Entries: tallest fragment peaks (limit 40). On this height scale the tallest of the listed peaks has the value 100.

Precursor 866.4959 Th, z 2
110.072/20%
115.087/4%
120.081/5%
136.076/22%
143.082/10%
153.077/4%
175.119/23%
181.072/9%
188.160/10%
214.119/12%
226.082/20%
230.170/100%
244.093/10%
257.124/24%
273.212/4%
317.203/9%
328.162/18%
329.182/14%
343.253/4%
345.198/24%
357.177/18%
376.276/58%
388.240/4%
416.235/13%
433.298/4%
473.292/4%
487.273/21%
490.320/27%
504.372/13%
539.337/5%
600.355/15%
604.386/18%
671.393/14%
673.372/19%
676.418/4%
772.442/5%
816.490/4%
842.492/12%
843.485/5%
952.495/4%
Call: [TMT6plex]-DAALATALGDK[Succinyl]K[TMT6plex]
Confidence in the match: 0.85
Formula: C70[13C]8H132N16[15N]2O25 | Monoisotopic mass: 1730.9820 Da | Mass error: -2.7 ppm | Share of listed intensity explained: 50% | Cleavages seen: 9 of 11 | Source protein: Lamin-B1 (Lmnb1, P14733) | Location: 147-158 | Protein's organism: Mus musculus | Neutral mass: 1730.977 Da | Stretches of unproven order: L8-D10
Ion assignments:
110.072/20% [unassigned]
115.087/4% [unassigned]
120.081/5% [unassigned]
136.076/22% [unassigned]
143.082/10% [unassigned]
153.077/4% [unassigned]
175.119/23% [unassigned]
181.072/9% [unassigned]
188.160/10% [unassigned]
214.119/12% [unassigned]
226.082/20% [unassigned]
230.170/100% [whole tag]
244.093/10% [unassigned]
257.124/24% [unassigned]
273.212/4% [unassigned]
317.203/9% [a1+]
328.162/18% [unassigned]
329.182/14% [unassigned]
343.253/4% [unassigned]
345.198/24% [b1+]
357.177/18% [ALGD internal]
376.276/58% [y1+]
388.240/4% [a2+]
416.235/13% [b2+]
433.298/4% [unassigned]
473.292/4% [unassigned]
487.273/21% [b3+]
490.320/27% [unassigned]
504.372/13% [unassigned]
539.337/5% [unassigned]
600.355/15% [b4+]
604.386/18% [y2+]
671.393/14% [b5+]
673.372/19% [unassigned]
676.418/4% [unassigned]
772.442/5% [b6+]
816.490/4% [unassigned]
842.492/12% [unassigned]
843.485/5% [b7+]
952.495/4% [unassigned]

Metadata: Sample: Mus musculus. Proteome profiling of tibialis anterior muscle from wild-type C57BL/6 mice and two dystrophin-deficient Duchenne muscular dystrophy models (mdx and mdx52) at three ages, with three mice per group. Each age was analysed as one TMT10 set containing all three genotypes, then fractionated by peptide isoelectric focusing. Conditions of this sample: strain: C57BL/6 background; material: tibialis anterior muscle; health: mixed: healthy and Duchenne muscular dystrophy models; time: 80 weeks of age; multiplexed genotypes: wild type, mdx, mdx52 (3 mice each); fraction: IEF fraction 18. Peptides were produced with trypsin as the protease. Fragmentation by HCD; spectra measured on Q Exactive.